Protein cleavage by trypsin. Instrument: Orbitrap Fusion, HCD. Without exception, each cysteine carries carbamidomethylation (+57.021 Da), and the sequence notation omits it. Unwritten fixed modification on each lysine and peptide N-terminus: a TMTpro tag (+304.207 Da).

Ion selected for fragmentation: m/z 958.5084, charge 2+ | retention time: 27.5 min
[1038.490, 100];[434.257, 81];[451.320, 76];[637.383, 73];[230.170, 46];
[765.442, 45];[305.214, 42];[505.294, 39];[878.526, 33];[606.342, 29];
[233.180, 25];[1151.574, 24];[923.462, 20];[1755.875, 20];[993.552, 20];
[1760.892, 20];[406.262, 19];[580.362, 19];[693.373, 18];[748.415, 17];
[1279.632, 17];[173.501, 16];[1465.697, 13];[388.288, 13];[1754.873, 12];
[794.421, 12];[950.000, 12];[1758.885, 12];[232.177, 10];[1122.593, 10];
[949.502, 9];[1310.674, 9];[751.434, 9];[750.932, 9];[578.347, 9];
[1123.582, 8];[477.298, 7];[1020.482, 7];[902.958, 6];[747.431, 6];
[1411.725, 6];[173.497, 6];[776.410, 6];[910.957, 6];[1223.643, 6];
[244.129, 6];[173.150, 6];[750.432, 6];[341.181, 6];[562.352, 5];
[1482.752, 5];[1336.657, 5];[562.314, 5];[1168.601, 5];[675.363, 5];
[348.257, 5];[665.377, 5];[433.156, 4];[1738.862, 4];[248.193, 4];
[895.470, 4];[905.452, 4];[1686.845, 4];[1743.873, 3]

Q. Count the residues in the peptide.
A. Length: 12 residues.

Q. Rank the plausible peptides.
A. EATSTEDIQGEK (high, 99%)

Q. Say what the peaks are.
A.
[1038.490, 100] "b7";[434.257, 81] "b1";[451.320, 76] "y1";[637.383, 73] "y3";[230.170, 46] "none";
[765.442, 45] "y4";[305.214, 42] "intact tag";[505.294, 39] "b2";[878.526, 33] "y5";[606.342, 29] "b3";
[233.180, 25] "none";[1151.574, 24] "b8";[923.462, 20] "b6";[1755.875, 20] "none";[993.552, 20] "y6";
[1760.892, 20] "none";[406.262, 19] "a1";[580.362, 19] "y2";[693.373, 18] "b4";[748.415, 17] "y4-NH3";
[1279.632, 17] "b9";[173.501, 16] "none";[1465.697, 13] "b11";[388.288, 13] "none";[1754.873, 12] "none";
[794.421, 12] "b5";[950.000, 12] "p-NH3^2";[1758.885, 12] "none";[232.177, 10] "none";[1122.593, 10] "y7";
[949.502, 9] "p-H2O^2";[1310.674, 9] "y9";[751.434, 9] "none";[750.932, 9] "none";[578.347, 9] "a3";
[1123.582, 8] "a8";[477.298, 7] "a2";[1020.482, 7] "b7-H2O";[902.958, 6] "none";[747.431, 6] "y4-H2O";
[1411.725, 6] "y10";[173.497, 6] "none";[776.410, 6] "b5-H2O";[910.957, 6] "none";[1223.643, 6] "y8";
[244.129, 6] "none";[173.150, 6] "none";[750.432, 6] "none";[341.181, 6] "none";[562.352, 5] "y2-H2O";
[1482.752, 5] "y11";[1336.657, 5] "b10";[562.314, 5] "none";[1168.601, 5] "none";[675.363, 5] "b4-H2O";
[348.257, 5] "none";[665.377, 5] "a4";[433.156, 4] "STED internal";[1738.862, 4] "none";[248.193, 4] "none";
[895.470, 4] "a6";[905.452, 4] "b6-H2O";[1686.845, 4] "none";[1743.873, 3] "none"

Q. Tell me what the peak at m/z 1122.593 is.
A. m/z 1122.593 = y7; the last 7 residues (EDIQGEK), charge 1+.